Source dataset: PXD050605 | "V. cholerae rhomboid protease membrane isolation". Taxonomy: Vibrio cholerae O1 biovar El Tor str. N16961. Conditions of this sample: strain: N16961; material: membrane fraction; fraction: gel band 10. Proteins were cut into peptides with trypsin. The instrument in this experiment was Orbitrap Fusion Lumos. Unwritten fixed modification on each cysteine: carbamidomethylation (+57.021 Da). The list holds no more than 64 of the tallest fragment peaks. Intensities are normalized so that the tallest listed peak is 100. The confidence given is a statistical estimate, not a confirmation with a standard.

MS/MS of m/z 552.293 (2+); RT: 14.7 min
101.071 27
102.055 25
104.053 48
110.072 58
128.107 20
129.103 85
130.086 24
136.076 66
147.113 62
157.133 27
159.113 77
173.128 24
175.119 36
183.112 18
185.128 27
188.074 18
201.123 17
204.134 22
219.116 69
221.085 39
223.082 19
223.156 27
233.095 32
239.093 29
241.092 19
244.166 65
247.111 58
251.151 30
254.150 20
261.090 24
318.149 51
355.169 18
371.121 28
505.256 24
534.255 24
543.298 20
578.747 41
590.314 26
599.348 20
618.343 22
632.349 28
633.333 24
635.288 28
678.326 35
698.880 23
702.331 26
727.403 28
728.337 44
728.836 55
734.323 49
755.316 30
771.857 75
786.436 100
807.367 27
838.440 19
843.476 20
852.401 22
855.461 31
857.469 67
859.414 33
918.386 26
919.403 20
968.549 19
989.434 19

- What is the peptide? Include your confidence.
  M[Oxidation]VAPVN[Deamidated]GTIGK
Match probability: 90%

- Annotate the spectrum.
  786.436 y8 | 129.103 y1-H2O | 219.116 a2 | 857.469 y9 | 147.113 y1 | 247.111 b2 | 318.149 b3 | 104.053 Imm-M | 590.314 y6 | 130.086 y1-NH3 | 204.134 y2 | 254.150 b3-CH4SO | 183.112 b2-CH4SO

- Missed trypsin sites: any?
  None present.